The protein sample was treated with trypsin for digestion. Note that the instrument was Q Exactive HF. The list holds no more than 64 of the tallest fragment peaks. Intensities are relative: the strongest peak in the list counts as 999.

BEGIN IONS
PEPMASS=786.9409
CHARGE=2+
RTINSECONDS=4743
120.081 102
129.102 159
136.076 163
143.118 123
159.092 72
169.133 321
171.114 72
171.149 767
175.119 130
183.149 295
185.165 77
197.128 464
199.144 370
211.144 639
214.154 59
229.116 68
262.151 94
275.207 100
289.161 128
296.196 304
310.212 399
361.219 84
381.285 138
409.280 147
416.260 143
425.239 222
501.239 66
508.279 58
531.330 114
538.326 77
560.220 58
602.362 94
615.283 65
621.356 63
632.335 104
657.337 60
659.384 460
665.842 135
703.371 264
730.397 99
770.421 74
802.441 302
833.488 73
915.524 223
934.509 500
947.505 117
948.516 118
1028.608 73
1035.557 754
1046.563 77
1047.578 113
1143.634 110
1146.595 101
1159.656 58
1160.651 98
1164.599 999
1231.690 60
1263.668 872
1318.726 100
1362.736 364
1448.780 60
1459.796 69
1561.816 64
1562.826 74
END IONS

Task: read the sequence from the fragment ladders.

At charge 2+, a precursor m/z of 786.9409 gives a neutral mass of 1571.867 Da.

y ions: C-terminus first, starting mass water plus a proton (19.018):
y1 175.119: +156.101 = R
y2 262.151: +87.032 = S
y3 361.219: +99.068 = V
y5 531.330: +170.111 = a gap, perhaps A + V, or G + L/I
y6 602.362: +71.032 = A
y7 659.384: +57.022 = G
y9 934.509: +275.125 = a gap, perhaps F + Q, or K + M(+15.99)
y10 1035.557: +101.048 = T
y11 1164.599: +129.042 = E
y12 1263.668: +99.069 = V
y13 1362.736: +99.068 = V
y14 1459.796: +97.060 = P
Spacing between the final y ion and MH+: 113.08 = L/I

We read the b series from the N-terminus, starting from a proton (1.007):
b2 211.144: +210.137 = a gap, perhaps L/I + P
b3 310.212: +99.068 = V
b4 409.280: +99.068 = V
b5 538.326: +129.046 = E

Partial sequence: LPVVET(275.125 Da)GA(170.111 Da)VSR. L stands for leucine or isoleucine, which have the same mass.

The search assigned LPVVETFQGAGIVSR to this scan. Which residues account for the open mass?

Gap 275.125 -> FQ (275.127)
Gap 170.111 -> GI (170.106)
The whole peptide comes to 1571.867 Da, against 1571.867 measured.

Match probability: 0.99
Identified fragments: 175.12 y1 | 262.15 y2 | 361.22 y3 | 531.33 y5 | 602.36 y6 | 659.38 y7 | 934.51 y9 | 1035.56 y10 | 1164.60 y11 | 1263.67 y12 | 632.34 y12^2 | 1362.74 y13 | 1459.80 y14 | 730.40 y14^2 | 211.14 b2 | 310.21 b3 | 409.28 b4 | 538.33 b5 | 770.42 y8-NH3 | 1146.60 y11-H2O | 621.36 b6-H2O | 183.15 a2 | 381.29 a4 | 143.12 internal-GI-CO | 169.13 internal-PV-CO | 171.11 internal-GI | 171.15 internal-VV-CO | 197.13 internal-PV | 199.14 internal-VV | 229.12 internal-VE | 296.20 internal-PVV | 425.24 internal-PVVE | 120.08 Imm-F